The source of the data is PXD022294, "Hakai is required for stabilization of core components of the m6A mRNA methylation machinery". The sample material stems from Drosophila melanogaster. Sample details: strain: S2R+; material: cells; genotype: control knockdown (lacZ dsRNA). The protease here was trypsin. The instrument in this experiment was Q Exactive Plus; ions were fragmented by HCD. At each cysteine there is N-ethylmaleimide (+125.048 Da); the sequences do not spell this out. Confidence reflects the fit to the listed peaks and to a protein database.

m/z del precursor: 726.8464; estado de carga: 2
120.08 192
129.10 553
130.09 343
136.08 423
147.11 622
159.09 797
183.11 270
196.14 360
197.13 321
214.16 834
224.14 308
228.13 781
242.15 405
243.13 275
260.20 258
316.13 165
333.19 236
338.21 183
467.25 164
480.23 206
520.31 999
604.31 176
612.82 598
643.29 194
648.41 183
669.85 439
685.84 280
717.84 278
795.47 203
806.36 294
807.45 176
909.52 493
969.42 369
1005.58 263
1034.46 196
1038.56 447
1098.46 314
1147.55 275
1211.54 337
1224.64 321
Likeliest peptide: QIIEYYYM(+15.99)WK, 99%
Modifications: oxidation on M8 | Chemical formula: C71H97N13O18S | Precursor error: -0.9 ppm | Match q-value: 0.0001 | Protein: Metastasis-associated protein MTA3 (MTA1-like, A0A0B4KG70) | Position in protein: 387-396 | Organism: Drosophila melanogaster | Neutral mass: 1451.678 Da | Residues whose order the peaks leave open: Q1-I2
Ion assignments:
m/z 147.11: y1
m/z 333.19: y2
m/z 480.23: y3
m/z 643.29: y4
m/z 806.36: y5
m/z 969.42: y6
m/z 1098.46: y7
m/z 1211.54: y8
m/z 242.15: b2
m/z 129.10: y1-H2O
m/z 130.09: y1-NH3
m/z 1034.46: y7-CH4SO
m/z 1147.55: y8-CH4SO
m/z 224.14: b2-H2O
m/z 338.21: b3-NH3
m/z 467.25: b4-NH3
m/z 214.16: a2
m/z 717.84: precursor-H2O^2
m/z 243.13: internal IE
m/z 136.08: Imm-Y
m/z 159.09: Imm-W
Probable second peptide in the scan: LNWENFKPYIK (2+, m/z 726.39): b2 228.13, y2 260.20, y4 520.31, y5 648.41, y6 795.47, y7 909.52, y8 1038.56, y9 1224.64